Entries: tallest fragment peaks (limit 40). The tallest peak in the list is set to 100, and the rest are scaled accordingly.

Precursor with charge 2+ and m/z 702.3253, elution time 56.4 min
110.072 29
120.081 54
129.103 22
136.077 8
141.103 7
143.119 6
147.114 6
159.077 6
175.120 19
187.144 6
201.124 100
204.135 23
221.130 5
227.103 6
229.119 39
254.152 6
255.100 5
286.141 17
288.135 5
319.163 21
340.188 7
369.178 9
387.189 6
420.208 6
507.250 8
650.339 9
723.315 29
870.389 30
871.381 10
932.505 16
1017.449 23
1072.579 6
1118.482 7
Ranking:
* DLGTFFSESTN[Deamidated]GK: confident, 99%
PTMs: deamidation on N11
Formula: C61H90N14O24
Mass error: +7.7 ppm
Cleavages seen: 10 of 12
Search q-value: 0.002
From protein: Tubulin alpha chain (tubA, P32255)
Protein positions: 53-65
Organism: Dictyostelium discoideum
Fragment matches:
120.081  immonium F
129.103  y1-H2O
147.114  y1
159.077  internal GT
201.124  a2
204.135  y2
229.119  b2
286.141  b3
319.163  y3
369.178  b4-H2O
387.189  b4
420.208  y4
507.250  y5
723.315  y7
870.389  y8
1017.449  y9

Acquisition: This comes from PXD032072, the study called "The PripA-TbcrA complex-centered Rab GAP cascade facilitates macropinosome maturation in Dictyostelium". The sample material stems from Dictyostelium discoideum. The study identifies the PripA-TbcrA complex acting as a Rab GAP cascade during macropinosome maturation in Dictyostelium. Proteins bound to PripA-GFP were pulled down with anti-GFP beads, separated by SDS-PAGE, and each lane was cut into three slices for LC-MS/MS. The digest was prepared with trypsin. Peptides were fragmented with HCD and the spectra were recorded on Q Exactive.